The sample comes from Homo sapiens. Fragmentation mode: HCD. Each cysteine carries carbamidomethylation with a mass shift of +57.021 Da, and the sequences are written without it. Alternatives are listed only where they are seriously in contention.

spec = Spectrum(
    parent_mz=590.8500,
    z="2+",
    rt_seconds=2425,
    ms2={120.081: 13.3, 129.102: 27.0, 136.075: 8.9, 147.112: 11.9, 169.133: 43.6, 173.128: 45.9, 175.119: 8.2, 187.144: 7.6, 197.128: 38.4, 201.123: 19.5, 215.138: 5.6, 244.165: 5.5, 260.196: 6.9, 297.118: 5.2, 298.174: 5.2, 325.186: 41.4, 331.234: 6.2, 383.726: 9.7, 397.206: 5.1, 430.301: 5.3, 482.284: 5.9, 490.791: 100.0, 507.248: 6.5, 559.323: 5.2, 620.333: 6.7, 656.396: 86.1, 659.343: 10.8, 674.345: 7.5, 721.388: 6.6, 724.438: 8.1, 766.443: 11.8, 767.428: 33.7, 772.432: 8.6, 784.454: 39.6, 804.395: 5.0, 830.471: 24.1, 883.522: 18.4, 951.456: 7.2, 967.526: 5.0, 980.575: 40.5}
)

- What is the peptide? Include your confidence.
  SLPVQPEVALK 99%

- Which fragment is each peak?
  147.112 y(1), 260.196 y(2), 331.234 y(3), 430.301 y(4), 656.396 y(6), 784.454 y(7), 883.522 y(8), 980.575 y(9), 490.791 y(9)^2, 201.123 b(2), 298.174 b(3), 129.102 y(1)-H2O, 766.443 y(7)-H2O, 767.428 y(7)-NH3, 383.726 y(7)-H2O^2, 173.128 a(2), 169.133 internal PV-CO, 197.128 internal PV, 325.186 internal PVQ, 397.206 internal PEVA

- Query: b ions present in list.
  b2 and b3.